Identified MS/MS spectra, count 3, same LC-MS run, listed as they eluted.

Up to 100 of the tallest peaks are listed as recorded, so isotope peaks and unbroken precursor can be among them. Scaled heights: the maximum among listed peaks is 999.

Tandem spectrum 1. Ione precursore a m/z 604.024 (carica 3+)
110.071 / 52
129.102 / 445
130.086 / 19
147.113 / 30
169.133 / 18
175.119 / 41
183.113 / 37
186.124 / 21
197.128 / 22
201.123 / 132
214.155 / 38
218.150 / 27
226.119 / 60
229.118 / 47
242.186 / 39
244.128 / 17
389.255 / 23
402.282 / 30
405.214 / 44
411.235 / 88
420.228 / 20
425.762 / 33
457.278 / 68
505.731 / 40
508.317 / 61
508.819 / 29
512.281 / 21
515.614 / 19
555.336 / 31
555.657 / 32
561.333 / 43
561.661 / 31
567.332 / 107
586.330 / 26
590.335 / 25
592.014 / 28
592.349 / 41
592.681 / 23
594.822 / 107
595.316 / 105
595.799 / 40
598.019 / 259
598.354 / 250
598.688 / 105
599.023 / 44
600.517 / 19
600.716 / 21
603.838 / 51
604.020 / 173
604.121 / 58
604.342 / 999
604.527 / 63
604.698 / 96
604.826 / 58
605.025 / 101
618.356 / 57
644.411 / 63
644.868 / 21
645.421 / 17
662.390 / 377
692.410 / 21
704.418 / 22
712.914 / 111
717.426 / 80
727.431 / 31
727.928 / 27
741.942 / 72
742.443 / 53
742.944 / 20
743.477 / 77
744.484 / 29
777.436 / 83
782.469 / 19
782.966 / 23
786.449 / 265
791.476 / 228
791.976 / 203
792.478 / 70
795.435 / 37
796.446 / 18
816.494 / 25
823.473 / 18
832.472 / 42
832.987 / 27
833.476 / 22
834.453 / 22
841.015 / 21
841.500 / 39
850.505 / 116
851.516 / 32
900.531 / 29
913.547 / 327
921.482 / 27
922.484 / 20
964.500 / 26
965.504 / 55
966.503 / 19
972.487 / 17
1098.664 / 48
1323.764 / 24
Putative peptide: EVVVRPDGSKVIRVEK, 0.99
Marked peaks: 129.102 = y1-H2O | 598.019 = parent-H2O^3 | 598.354 = parent-H2O^3 isotope | 791.476 = y14^2 | 791.976 = y14^2 isotope | 604.020 = parent^3 | 201.123 = a2 | 598.688 = parent-H2O^3 2nd isotope | 777.436 = b7-H2O | 743.477 = y6 | 741.942 = y13^2 | 792.478 = y14^2 2nd isotope | 644.411 = y5 | 508.317 = y9^2 | 742.443 = y13^2 isotope | 229.118 = b2 | 599.023 = parent-H2O^3 3rd isotope | 832.472 = b15^2 | 795.435 = b7 | 147.113 = y1 | 744.484 = y6 isotope | 508.819 = y9^2 isotope | 921.482 = b9-H2O | 782.966 = y14-NH3^2 | 834.453 = b8-H2O | 692.410 = y12^2 | 841.015 = y15^2 | 922.484 = b9-H2O isotope | 742.944 = y13^2 2nd isotope | 782.469 = y14-H2O^2 | 130.086 = y1-NH3 | 823.473 = b15-H2O^2

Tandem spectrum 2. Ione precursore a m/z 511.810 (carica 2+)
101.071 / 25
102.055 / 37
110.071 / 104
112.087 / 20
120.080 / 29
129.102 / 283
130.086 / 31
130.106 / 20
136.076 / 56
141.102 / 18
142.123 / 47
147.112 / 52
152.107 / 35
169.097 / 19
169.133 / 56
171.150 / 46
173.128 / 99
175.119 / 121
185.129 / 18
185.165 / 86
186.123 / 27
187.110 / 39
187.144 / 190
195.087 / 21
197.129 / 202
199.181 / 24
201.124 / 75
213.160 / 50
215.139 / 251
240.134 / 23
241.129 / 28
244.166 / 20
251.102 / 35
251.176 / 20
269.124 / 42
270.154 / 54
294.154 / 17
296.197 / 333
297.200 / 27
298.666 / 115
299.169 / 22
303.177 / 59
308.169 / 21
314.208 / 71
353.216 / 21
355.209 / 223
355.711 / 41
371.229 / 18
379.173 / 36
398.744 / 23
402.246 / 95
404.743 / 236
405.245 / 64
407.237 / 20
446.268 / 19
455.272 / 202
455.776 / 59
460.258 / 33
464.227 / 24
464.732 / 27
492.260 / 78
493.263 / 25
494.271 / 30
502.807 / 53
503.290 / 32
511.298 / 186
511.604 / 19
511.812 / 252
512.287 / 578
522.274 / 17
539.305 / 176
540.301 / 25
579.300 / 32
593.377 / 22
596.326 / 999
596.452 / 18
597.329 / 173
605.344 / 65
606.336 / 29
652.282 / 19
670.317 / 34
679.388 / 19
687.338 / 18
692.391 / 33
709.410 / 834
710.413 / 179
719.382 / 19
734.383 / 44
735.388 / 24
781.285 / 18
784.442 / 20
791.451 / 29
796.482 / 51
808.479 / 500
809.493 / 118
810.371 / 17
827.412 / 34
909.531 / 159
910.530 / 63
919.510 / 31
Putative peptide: LTVLGHVQR, 0.99
Marked peaks: 596.326 = y5 | 709.410 = y6 | 808.479 = y7 | 296.197 = b3-H2O | 511.812 = parent^2 | 215.139 = b2 | 404.743 = y7^2 | 355.209 = y6^2 | 455.272 = y8^2 | 197.129 = b2-H2O | 187.144 = a2 | 710.413 = y6 isotope | 539.305 = y4 | 597.329 = y5 isotope | 909.531 = y8 | 175.119 = y1 | 298.666 = y5^2 | 110.071 = imm. H | 173.128 = internal TV-CO | 402.246 = y3 | 185.165 = internal VL-CO | 201.124 = internal TV | 314.208 = b3 | 405.245 = y7^2 isotope | 910.530 = y8 isotope | 303.177 = y2 | 455.776 = y8^2 isotope | 270.154 = y4^2 | 502.807 = parent-H2O^2 | 213.160 = internal VL | 355.711 = y6^2 isotope | 503.290 = parent-NH3^2 | 579.300 = y5-NH3 | 791.451 = y7-NH3 | 297.200 = b3-H2O isotope | 101.071 = imm. Q | 299.169 = y5^2 isotope | 308.169 = internal LGH | 195.087 = internal GH | 112.087 = imm. R-NH3 | 407.237 = internal VLGH | 371.229 = internal TVLG | 522.274 = y4-NH3 | 294.154 = internal GHV
Probably mixed in: EGRPTEKEILTCR, 3+, precursor 511.27. Ions: 379.173 = y3 | 492.260 = y4 | 605.344 = y5 | 670.317 = b6 | 734.383 = y6

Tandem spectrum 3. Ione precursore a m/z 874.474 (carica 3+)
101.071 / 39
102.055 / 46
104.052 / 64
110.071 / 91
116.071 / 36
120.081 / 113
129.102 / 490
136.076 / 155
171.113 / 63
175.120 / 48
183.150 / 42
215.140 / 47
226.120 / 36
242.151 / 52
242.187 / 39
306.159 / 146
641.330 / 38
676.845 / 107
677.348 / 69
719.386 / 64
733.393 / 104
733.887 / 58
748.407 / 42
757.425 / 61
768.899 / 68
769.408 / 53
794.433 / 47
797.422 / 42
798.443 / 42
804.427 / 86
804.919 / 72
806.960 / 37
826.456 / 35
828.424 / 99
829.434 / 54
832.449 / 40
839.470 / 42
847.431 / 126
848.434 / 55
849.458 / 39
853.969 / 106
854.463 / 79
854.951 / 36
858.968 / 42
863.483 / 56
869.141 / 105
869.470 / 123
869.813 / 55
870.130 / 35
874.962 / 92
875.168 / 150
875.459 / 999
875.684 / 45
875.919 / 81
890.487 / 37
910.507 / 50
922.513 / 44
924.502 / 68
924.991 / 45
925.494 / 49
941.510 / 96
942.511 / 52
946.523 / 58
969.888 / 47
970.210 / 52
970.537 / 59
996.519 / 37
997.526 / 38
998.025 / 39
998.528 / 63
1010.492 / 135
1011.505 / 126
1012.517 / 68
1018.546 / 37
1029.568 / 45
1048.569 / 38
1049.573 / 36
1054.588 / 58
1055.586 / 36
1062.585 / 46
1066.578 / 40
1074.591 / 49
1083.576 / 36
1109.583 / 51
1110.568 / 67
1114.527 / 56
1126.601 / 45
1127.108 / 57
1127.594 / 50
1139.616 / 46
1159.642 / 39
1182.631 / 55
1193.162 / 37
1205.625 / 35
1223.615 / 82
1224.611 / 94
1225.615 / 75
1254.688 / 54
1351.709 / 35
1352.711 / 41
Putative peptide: ELKEKFPDAVLKNVYEILADMR, 0.90
Marked peaks: 136.076 = imm. Y | 306.159 = y2 | 1010.492 = y8 | 847.431 = y7 | 1011.505 = y8 isotope | 120.081 = imm. F | 1224.611 = y10 isotope | 1223.615 = y10 | 1225.615 = y10 2nd isotope | 104.052 = imm. M | 998.528 = y17^2 2nd isotope | 757.425 = b6-H2O | 848.434 = y7 isotope | 1109.583 = y9 | 175.120 = y1 | 215.140 = a2 | 1139.616 = b10-H2O | 102.055 = a1 | 748.407 = b13-NH3^2 | 1352.711 = y11 isotope | 998.025 = y17^2 isotope | 997.526 = y17^2 | 1205.625 = y10-H2O | 1351.709 = y11

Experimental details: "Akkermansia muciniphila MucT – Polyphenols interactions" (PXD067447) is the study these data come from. Organism(s): Akkermansia muciniphila ATCC BAA-835. Cell pellets lysed by sonication in Tris buffer, proteins reduced, alkylated and trypsin digested; peptides analysed by nanoLC-MS/MS on an nLC1000 with an Orbitrap Exploris 480. Sample conditions: strain: MucT (ATCC BAA-835); material: cells; medium: basal medium; treatment: vehicle control; time: 21 h. The enzyme used for digestion was trypsin. Fragmentation: HCD; instrument: Orbitrap Exploris 480.